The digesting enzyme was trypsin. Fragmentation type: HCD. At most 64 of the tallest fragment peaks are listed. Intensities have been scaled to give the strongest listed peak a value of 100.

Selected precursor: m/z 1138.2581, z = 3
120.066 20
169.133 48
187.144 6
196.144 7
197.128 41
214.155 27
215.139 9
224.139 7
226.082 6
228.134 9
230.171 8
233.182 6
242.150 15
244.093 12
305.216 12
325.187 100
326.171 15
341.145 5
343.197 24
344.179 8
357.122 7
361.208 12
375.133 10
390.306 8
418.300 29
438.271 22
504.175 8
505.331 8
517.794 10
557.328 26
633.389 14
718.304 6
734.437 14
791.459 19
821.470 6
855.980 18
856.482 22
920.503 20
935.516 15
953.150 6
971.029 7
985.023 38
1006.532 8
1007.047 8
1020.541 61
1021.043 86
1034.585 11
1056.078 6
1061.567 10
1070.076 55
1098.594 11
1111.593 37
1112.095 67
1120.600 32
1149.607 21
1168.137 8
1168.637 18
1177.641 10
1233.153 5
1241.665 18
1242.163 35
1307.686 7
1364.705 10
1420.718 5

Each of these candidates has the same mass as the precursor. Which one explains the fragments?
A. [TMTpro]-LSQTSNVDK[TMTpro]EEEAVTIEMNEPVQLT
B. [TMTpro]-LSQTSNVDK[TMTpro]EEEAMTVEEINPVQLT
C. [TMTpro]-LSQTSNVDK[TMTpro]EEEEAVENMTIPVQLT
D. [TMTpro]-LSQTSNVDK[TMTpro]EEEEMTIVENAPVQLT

A, that is, [TMTpro]-LSQTSNVDK[TMTpro]EEEAVTIEMNEPVQLT.

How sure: 99%
Peak annotations: y1 (120.066), y3 (361.208), y5 (557.328), b1 (418.300), b2 (505.331), b3 (633.389), b4 (734.437), b5 (821.470), b6 (935.516), b7 (1034.585), b8 (1149.607), b9^2 (791.459), b10^2 (855.980), b11^2 (920.503), b12^2 (985.023), b13^2 (1020.541), b14^2 (1070.076), b15^2 (1120.600), b17^2 (1241.665), y2-18 (215.139), y3-18 (343.197), y3-17 (344.179), b14-17^2 (1061.567), b15-18^2 (1111.593), b15-17^2 (1112.095), b16-18^2 (1168.137), b16-17^2 (1168.637), b17-17^2 (1233.153), a1 (390.306), int(PV-28) (169.133), int(PV) (197.128), int(QL-28) (214.155), int(NE-18) (226.082), int(VQ) (228.134), int(QL) (242.150), int(NE) (244.093), int(PVQ) (325.187), int(EPV) (326.171), int(NEP) (341.145), int(EMN-18) (357.122), int(EMN) (375.133), int(PVQL) (438.271), int(EMNE) (504.175), intact tag (305.216), b10^2 isotope (856.482), b13^2 isotope (1021.043), b17^2 isotope (1242.163)